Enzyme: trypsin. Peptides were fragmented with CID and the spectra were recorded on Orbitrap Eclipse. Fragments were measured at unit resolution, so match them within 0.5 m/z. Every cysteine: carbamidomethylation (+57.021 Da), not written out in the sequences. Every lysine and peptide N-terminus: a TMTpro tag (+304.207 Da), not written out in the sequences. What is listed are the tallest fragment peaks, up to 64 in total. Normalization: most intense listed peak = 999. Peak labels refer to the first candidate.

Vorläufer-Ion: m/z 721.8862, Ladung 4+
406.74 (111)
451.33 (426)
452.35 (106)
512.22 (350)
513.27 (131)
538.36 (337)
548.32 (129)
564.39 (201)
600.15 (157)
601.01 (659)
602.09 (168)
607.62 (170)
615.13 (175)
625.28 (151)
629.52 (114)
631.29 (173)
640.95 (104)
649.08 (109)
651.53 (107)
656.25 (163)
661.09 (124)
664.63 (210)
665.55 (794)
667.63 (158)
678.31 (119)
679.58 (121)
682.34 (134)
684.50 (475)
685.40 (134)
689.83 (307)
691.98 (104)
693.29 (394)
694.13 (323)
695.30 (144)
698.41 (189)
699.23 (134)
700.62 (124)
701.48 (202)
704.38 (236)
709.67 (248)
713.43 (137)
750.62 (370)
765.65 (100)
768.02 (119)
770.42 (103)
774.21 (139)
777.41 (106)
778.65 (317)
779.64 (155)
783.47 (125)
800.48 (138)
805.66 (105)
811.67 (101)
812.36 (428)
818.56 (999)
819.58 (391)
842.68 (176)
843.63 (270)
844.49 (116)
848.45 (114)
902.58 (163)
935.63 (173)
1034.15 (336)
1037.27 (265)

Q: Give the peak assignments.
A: 451.33: y1 | 538.36: y2 | 698.41: y3 | 812.36: y4 | 778.65: y11++ | 1034.15: y15++ | 818.56: b5 | 750.62: b11++ | 843.63: b13++ | 1037.27: b16++ | 701.48: b4-H2O | 800.48: b5-H2O | 452.35: y1 iso1 | 819.58: b5 iso1

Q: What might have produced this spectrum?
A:
#1 SILTVPWVELGGECNINCSK - 0.99

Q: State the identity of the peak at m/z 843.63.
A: At m/z 843.63 the ion is b13++, which denotes the first 13 residues (SILTVPWVELGGE), charge 2+.